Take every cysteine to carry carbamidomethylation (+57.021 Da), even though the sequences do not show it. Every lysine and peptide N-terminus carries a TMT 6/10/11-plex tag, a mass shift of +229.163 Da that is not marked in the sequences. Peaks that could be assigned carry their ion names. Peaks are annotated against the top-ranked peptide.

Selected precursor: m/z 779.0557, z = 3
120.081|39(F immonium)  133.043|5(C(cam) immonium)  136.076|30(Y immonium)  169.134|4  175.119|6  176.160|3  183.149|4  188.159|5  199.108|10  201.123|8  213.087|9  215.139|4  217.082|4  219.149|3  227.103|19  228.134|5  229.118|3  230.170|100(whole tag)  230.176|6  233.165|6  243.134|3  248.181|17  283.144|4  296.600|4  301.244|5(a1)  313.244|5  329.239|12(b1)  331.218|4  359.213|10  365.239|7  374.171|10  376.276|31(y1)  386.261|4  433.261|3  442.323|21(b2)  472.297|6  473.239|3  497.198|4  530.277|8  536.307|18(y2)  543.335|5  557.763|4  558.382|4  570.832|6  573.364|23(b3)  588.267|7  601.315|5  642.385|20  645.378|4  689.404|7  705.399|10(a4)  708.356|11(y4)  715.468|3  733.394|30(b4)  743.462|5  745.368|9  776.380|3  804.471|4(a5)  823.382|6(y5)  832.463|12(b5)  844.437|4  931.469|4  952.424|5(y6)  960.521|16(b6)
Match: VLMCVQYFLEDGDCK (confidence 0.99)
Modifications: only the fixed ones | Elemental formula: C97[13C]8H165N21[15N]2O30S3 | Theoretical neutral mass: 2334.1464 Da | Precursor mass error: -0.5 ppm | Intensity explained: 57% | Bond coverage: 11 of 14 | Species: Rattus norvegicus

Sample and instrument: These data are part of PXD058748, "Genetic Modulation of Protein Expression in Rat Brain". The sample under study is from Rattus norvegicus. Conditions of this sample: material: whole brain. The digest was prepared with trypsin. Mass spectrometer Orbitrap Fusion, fragmentation HCD.